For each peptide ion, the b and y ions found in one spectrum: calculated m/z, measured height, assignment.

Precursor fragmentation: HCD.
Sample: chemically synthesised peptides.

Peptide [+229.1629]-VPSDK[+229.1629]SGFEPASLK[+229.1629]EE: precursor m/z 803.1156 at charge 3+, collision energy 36
(329.239; 999) [b1] | (493.308; 28) [b5 2+] | (501.787; 42) [y7 2+] | (513.323; 14) [b3] | (536.824; 42) [b6 2+]
(565.335; 69) [b7 2+] | (628.350; 236) [b4] | (634.361; 153) [y3] | (638.869; 97) [b8 2+] | (703.390; 347) [b9 2+]
(747.445; 55) [y4] | (751.916; 28) [b10 2+] | (787.435; 42) [b11 2+] | (830.951; 42) [b12 2+] | (834.477; 111) [y5]
(887.493; 28) [b13 2+] | (890.498; 236) [y12 2+] | (905.514; 55) [y6] | (948.012; 28) [y13 2+] | (991.528; 28) [y14 2+]
(1002.567; 347) [y7] | (1040.054; 569) [y15 2+] | (1131.609; 42) [y8] | (1335.699; 28) [y10] | (1405.773; 14) [b9]

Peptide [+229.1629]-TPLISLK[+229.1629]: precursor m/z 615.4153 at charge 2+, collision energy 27
(331.218; 999) [b1] | (376.276; 130) [y1] | (450.310; 130) [y6 2+] | (489.360; 60) [y2] | (541.355; 70) [b3]
(576.392; 220) [y3] | (654.439; 120) [b4] | (689.476; 100) [y4] | (741.471; 40) [b5] | (802.560; 20) [y5]
(854.555; 30) [b6] | (899.613; 649) [y6]

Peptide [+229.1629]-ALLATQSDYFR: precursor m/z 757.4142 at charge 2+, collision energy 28
(175.119; 250) [y1] | (301.207; 380) [b1] | (322.187; 40) [y2] | (414.291; 450) [b2] | (485.251; 999) [y3]
(527.375; 460) [b3] | (598.413; 330) [b4] | (699.460; 100) [b5] | (815.368; 90) [y6] | (827.519; 130) [b6]
(914.551; 60) [b7] | (916.416; 210) [y7] | (987.453; 320) [y8] | (1029.578; 749) [b8] | (1100.537; 380) [y9]
(1192.641; 120) [b9] | (1213.621; 250) [y10] | (1339.710; 110) [b10]